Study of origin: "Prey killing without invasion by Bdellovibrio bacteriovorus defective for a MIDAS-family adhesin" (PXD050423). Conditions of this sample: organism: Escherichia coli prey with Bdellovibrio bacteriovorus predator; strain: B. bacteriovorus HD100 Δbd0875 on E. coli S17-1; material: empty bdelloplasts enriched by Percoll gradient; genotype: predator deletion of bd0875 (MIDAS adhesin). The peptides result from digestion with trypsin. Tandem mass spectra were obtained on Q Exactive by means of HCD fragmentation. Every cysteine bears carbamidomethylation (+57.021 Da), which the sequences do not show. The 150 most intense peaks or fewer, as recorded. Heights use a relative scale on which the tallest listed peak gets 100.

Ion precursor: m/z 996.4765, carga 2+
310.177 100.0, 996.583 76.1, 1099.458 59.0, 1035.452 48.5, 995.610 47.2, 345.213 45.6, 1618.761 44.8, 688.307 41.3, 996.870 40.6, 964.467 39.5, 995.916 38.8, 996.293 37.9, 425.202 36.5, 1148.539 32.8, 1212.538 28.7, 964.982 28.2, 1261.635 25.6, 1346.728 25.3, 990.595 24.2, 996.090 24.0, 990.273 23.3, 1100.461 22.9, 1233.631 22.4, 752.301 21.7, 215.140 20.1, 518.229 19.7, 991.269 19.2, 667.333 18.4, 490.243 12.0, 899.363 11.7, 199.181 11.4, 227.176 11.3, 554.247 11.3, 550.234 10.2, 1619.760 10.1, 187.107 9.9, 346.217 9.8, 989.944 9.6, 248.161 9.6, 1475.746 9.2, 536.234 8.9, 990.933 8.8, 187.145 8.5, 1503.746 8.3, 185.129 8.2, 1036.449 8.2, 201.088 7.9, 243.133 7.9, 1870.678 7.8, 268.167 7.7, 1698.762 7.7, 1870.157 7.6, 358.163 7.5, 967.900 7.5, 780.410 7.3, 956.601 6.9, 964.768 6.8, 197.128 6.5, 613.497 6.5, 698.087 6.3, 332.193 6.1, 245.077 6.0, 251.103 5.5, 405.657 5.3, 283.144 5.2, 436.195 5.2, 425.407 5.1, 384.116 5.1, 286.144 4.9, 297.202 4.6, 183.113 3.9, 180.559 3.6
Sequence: RGFEM[Oxidation]DFAELLLEDYK
Match probability: 0.99
Elemental formula: C90H134N20O29S
Calculated mass: 1990.9346 Da
Precursor error: +1.9 ppm
Matched intensity: 37%
Backbone bonds with an ion: 9 of 15
Precursor neutral mass: 1990.938 Da
Identified fragments:
y2	310.177
internal LED	358.163
y3	425.202
b4	490.243
y4-H2O	536.234
b9²⁺	550.234
y4	554.247
y5	667.333
b6-CH4SO	688.307
b6	752.301
y6	780.410
b7	899.363
b9-CH4SO	1035.452
b9-CH4SO 13C	1036.449
b9	1099.458
b9 13C	1100.461
b10-CH4SO	1148.539
b10	1212.538
b13-CH4SO	1503.746